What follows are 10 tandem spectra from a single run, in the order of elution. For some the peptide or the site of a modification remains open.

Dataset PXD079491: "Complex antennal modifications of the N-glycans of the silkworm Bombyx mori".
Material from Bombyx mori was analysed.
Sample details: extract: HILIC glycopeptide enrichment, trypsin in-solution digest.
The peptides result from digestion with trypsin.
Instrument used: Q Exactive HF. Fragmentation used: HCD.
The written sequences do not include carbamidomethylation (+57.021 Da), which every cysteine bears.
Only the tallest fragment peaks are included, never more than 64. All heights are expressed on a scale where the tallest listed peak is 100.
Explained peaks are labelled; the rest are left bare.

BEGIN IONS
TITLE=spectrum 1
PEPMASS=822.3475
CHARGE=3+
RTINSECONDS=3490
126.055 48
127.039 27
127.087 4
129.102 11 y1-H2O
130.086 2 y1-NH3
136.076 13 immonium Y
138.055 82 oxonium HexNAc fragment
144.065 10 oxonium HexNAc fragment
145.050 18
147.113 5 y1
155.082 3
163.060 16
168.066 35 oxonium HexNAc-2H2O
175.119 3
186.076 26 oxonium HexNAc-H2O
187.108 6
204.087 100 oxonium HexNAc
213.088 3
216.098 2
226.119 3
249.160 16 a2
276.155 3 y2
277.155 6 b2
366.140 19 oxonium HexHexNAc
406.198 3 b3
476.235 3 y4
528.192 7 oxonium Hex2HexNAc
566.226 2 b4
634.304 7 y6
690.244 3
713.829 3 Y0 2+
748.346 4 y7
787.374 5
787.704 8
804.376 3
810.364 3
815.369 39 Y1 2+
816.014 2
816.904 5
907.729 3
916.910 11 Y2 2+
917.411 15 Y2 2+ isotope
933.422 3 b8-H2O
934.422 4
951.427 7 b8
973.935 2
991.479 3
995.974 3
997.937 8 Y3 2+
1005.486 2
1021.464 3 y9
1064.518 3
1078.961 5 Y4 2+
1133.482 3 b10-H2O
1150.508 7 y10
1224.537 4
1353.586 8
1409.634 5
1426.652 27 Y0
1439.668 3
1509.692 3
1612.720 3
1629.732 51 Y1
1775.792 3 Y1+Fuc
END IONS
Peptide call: YIECIN[Glycan:HexNAc2Hex3Fuc1]GTAEEK (90%)
Explained intensity: 73%

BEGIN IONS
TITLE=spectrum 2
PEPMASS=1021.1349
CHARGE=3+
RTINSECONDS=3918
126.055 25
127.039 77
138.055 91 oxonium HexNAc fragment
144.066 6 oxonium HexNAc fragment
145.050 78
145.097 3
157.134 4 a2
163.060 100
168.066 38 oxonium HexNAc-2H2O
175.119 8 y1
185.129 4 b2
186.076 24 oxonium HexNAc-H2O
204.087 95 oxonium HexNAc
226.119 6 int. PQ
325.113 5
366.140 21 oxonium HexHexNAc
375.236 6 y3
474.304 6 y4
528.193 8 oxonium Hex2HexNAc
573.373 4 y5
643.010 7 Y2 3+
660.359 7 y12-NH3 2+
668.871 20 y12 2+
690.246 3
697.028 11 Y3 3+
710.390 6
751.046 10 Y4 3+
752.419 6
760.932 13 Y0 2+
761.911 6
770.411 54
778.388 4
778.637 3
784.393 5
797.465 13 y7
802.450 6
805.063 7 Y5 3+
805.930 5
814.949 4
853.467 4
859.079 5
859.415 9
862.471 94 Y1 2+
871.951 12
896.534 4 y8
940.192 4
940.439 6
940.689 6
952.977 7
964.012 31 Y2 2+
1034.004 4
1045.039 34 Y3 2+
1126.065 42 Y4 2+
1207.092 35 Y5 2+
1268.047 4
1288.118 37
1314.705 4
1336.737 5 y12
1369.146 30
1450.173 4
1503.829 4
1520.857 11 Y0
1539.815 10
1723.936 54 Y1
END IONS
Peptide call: IAPQTN[Glycan:HexNAc2Hex7]VSHVVTVR (90%)
Explained intensity: 57%

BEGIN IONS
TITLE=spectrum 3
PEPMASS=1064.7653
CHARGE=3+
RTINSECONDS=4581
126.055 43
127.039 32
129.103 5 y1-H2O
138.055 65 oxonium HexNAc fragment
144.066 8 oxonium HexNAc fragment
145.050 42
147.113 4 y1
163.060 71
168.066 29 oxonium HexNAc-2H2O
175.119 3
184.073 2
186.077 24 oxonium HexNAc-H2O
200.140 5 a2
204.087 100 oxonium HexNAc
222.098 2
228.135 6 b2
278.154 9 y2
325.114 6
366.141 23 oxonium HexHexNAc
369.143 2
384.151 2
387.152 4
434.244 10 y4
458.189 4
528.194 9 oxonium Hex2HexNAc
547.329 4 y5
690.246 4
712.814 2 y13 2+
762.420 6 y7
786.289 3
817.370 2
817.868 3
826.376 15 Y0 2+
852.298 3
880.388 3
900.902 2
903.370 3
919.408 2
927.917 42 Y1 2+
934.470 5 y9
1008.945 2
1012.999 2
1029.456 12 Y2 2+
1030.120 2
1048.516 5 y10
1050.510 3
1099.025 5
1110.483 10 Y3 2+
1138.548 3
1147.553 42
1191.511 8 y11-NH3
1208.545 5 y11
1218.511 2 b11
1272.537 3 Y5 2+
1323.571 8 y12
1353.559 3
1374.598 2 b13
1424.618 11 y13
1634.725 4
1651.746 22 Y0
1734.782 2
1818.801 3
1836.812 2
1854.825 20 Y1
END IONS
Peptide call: N[Glycan:HexNAc2Hex7]LTDCNGDSQIGVMK (90%)
Explained intensity: 61%

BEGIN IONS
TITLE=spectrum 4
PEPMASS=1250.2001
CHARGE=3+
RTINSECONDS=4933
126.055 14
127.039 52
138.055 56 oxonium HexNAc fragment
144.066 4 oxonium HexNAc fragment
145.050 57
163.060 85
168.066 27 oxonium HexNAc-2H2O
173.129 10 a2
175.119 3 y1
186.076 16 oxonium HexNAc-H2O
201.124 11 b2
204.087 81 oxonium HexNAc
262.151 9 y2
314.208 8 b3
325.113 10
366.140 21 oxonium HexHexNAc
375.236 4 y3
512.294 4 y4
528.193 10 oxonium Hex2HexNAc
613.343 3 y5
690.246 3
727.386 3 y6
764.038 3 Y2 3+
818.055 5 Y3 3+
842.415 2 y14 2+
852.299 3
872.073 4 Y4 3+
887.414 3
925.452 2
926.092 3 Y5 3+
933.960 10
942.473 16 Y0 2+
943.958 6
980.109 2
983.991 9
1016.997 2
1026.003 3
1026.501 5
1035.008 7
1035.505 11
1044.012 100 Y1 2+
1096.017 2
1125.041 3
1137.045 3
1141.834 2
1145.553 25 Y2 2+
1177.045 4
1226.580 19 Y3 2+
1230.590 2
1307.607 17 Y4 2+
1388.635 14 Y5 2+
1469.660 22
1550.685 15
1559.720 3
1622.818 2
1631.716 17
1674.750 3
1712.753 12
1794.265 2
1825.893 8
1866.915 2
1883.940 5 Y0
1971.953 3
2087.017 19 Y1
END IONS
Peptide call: TVIVDNNTWNNTHISR + an N-glycan of composition HexNAc2Hex9 (+1864.634 Da) (site open) (90%)

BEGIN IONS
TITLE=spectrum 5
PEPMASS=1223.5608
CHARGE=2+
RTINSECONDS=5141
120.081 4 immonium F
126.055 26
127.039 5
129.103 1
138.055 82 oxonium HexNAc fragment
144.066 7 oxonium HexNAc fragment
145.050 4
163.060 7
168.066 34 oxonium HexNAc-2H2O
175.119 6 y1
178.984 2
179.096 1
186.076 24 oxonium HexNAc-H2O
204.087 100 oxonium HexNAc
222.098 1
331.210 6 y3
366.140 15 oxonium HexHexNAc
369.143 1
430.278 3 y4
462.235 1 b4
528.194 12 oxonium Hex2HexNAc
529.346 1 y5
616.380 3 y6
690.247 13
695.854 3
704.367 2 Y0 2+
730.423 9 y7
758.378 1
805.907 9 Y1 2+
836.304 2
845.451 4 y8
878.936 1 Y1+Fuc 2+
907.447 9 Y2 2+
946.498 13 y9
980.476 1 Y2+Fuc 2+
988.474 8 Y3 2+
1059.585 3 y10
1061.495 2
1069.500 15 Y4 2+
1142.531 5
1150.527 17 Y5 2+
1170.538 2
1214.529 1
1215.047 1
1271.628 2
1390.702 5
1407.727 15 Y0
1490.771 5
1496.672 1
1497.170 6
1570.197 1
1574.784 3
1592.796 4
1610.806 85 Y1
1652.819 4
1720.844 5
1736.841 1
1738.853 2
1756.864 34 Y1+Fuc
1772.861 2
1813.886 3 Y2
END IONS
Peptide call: FSN[Glycan:HexNAc2Hex3Fuc1]ITDNSVVGVR (90%)
Explained intensity: 82%

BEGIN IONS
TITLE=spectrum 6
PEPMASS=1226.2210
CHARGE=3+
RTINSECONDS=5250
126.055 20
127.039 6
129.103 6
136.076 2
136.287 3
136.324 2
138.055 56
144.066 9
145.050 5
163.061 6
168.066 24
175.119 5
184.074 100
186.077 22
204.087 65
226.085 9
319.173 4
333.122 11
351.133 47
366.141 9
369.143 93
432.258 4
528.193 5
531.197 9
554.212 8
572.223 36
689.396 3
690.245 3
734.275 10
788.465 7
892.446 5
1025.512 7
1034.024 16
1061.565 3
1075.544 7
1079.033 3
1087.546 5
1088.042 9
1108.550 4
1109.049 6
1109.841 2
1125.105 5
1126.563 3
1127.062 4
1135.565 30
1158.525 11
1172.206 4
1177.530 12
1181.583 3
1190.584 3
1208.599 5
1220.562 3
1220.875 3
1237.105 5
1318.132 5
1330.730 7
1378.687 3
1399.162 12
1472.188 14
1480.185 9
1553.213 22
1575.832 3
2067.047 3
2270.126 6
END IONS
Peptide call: none found

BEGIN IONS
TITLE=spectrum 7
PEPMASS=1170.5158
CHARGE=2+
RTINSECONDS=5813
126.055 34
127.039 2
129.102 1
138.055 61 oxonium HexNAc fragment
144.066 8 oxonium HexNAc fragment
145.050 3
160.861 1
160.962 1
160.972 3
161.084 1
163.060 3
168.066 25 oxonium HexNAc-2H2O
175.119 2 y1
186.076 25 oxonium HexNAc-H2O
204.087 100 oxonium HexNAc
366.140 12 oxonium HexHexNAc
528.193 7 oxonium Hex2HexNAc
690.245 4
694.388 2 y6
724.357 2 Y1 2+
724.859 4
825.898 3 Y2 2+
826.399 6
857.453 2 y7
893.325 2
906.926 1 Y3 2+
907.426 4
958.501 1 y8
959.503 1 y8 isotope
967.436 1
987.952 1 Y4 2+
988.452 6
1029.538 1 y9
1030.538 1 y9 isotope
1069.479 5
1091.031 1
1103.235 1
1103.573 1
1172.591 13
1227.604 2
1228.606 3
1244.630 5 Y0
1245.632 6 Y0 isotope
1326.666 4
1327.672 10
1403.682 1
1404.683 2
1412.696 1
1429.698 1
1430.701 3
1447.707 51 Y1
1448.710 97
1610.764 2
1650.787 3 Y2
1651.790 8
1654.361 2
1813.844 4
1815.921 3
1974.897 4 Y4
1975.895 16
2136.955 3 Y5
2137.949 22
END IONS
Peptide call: TN[Glycan:HexNAc3Hex3]ATYSALTFR (90%)
Explained intensity: 54%

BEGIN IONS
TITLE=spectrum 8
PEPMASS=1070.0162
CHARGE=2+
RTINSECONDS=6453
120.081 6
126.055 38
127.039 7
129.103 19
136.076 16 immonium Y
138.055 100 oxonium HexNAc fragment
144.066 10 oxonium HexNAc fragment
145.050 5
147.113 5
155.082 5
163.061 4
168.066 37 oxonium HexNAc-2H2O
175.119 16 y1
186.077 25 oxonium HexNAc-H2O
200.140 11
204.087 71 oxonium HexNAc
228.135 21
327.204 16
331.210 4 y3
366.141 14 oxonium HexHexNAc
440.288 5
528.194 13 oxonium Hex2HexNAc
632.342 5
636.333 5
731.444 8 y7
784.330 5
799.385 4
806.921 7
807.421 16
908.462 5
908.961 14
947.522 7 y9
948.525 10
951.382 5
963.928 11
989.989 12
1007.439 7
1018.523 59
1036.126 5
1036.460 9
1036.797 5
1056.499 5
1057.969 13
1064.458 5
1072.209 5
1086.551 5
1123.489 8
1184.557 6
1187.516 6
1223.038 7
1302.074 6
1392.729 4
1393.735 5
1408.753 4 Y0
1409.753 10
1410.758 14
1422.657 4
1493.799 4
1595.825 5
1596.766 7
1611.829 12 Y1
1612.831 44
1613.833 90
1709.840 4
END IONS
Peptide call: YANITDSSIIGVR plus an N-glycan near 730 Da; its composition is open (90%)

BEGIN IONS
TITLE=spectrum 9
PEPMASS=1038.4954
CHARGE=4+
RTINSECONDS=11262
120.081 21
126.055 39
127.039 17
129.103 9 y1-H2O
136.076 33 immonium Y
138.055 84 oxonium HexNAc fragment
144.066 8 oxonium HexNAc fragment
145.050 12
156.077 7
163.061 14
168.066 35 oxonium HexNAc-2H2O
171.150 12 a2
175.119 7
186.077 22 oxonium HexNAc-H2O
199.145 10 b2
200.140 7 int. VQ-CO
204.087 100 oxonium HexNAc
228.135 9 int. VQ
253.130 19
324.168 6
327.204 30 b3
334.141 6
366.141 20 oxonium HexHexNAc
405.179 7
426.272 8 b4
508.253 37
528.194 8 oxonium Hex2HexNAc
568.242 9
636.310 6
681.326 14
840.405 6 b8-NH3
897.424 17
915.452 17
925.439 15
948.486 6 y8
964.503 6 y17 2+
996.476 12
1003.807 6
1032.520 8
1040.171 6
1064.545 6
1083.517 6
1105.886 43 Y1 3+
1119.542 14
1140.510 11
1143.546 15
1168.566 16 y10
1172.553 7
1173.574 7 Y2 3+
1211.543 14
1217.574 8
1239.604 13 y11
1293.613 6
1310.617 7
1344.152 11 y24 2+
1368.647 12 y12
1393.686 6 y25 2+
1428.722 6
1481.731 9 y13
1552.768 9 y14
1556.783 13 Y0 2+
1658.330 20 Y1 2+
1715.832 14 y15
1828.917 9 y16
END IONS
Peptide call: VVQVTNDTEQAVIYALEAGYTHIDTAYK, glycosylated (about 1038 Da of glycan, composition uncertain) (90%)

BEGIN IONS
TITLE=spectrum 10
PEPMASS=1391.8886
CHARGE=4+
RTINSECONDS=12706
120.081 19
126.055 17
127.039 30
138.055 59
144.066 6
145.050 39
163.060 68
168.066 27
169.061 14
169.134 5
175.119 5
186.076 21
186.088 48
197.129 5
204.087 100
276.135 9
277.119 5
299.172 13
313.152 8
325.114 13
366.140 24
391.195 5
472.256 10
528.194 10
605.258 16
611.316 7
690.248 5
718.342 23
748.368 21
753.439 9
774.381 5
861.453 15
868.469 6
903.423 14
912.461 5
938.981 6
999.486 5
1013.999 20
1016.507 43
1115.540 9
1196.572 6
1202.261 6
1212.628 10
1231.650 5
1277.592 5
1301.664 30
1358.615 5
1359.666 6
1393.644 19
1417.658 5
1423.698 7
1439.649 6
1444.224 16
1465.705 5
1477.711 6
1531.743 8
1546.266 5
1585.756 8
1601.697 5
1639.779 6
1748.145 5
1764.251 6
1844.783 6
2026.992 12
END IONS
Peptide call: unassigned